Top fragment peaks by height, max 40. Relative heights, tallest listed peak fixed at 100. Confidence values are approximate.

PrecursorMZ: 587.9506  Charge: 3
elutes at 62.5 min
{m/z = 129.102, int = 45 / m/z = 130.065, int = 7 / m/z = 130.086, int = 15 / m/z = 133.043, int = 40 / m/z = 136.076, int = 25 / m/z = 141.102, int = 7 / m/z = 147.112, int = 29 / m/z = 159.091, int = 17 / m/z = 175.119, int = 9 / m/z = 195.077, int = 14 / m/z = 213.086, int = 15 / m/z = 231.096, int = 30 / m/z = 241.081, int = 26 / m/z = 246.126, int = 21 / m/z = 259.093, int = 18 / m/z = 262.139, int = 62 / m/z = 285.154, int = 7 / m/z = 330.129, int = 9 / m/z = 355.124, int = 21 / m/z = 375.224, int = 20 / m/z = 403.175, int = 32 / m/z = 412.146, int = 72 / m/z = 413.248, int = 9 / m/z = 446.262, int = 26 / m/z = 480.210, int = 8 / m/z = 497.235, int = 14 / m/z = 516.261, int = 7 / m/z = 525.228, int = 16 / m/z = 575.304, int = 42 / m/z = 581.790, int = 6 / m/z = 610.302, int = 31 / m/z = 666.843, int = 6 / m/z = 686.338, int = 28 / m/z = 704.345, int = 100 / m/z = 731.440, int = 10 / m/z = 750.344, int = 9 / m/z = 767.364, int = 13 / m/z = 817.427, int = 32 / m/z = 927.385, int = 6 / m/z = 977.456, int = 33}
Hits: {"EENGLK(+114.04)C(+57.02)IEEAIDK": "near certain, 99%"}
Mods: a diglycine remnant of ubiquitin on K6 and carbamidomethylation on C7
Elemental formula: C72H120N20O29S
Mass error: +2.8 ppm
Intensity explained: 82%
Backbone bonds with an ion: 11 of 13
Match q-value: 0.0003
Fragment annotation: y1 +K at 147.112, y2 +D at 262.139, y3 +I at 375.224, y4 +A at 446.262, y5 +E at 575.304, y6 +E at 704.345, y7 +I at 817.427, y8 +C(+57.02) at 977.456, y9²⁺ +K(+114.04) at 610.302, y10²⁺ +L at 666.843, b2 +EE at 259.093, y1-H2O at 129.102, y1-NH3 at 130.086, y6-H2O at 686.338, b2-H2O at 241.081, b3-H2O at 355.124, b4-H2O at 412.146, b5-H2O at 525.228, b6-H2O at 767.364, a2 at 231.096, internal NGL at 285.154, internal EEA at 330.129, internal K(+114.04)C(+57.02) at 403.175, internal GLK(+114.04) at 413.248, internal LK(+114.04)C(+57.02) at 516.261, Imm-C(cam) at 133.043

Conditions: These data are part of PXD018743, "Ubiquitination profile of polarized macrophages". Sample from Mus musculus. Sample details: material: macrophages; treatment: lipopolysaccharide; extract: K-ε-GG ubiquitin remnant peptide enrichment. The digesting enzyme was trypsin. Fragmentation: HCD; instrument: Q Exactive.